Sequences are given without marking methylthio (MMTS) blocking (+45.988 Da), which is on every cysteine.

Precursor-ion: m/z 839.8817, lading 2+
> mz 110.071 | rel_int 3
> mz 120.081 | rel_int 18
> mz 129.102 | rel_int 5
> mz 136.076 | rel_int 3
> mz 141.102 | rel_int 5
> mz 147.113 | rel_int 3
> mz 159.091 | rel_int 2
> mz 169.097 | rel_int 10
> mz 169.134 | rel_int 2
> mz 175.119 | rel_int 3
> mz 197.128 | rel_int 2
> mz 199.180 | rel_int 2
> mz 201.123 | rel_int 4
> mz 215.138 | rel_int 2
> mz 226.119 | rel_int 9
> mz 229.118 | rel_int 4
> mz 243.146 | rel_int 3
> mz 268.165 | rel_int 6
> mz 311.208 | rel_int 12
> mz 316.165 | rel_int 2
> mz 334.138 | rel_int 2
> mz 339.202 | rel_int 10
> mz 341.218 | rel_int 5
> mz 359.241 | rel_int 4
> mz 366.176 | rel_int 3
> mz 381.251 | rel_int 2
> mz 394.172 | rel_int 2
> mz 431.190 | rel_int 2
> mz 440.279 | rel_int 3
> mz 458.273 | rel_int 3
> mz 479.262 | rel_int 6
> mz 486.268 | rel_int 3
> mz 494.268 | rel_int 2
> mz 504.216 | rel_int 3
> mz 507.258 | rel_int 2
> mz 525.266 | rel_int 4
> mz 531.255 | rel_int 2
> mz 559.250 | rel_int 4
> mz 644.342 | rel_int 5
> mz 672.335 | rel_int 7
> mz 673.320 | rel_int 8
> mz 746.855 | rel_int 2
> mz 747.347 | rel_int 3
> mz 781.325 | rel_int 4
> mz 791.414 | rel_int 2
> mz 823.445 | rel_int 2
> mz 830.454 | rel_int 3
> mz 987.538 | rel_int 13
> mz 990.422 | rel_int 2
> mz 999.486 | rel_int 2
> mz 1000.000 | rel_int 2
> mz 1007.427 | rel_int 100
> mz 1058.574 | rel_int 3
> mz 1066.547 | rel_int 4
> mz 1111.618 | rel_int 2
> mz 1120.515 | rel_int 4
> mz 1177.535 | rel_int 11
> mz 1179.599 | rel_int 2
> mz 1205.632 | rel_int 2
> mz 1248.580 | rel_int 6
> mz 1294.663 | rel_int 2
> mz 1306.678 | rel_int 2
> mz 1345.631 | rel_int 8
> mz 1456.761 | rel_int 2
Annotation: 175.119 (y1); 359.241 (y3); 781.325 (y7); 1007.427 (y9); 504.216 (y9++); 1120.515 (y10); 1177.535 (y11); 1248.580 (y12); 1345.631 (y13); 673.320 (y13++); 746.855 (y14++); 334.138 (b3); 431.190 (b4); 559.250 (b6); 672.335 (b7); 531.255 (a6); 644.342 (a7); 141.102 (internal PA-CO); 169.097 (internal PA); 226.119 (internal PAG); 268.165 (internal GIP); 316.165 (internal FPA); 339.202 (internal PAGI); 120.081 (imm. F)
Matches: {"ADFPAGIPECGTDALR": 0.99}
Modifications: only the fixed ones
Chemical formula: C71H111N19O24S2
Calculated mass: 1677.7491 Da
Precursor mass error: -0.1 ppm
Bond coverage: 9 of 15
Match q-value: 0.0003
Precursor neutral mass: 1677.749 Da
Order not shown by the fragments: A1-D2, P8-E9, C10-D13, A14-L15

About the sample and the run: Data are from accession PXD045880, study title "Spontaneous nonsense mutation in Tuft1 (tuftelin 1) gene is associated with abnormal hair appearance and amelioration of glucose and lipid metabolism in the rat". The sample was prepared from Rattus norvegicus. Conditions of this sample: strain: BXH6 recombinant inbred; material: liver; genotype: wild type. Digestion was done with trypsin. Tandem mass spectra were obtained on Orbitrap Exploris 480 by means of HCD fragmentation.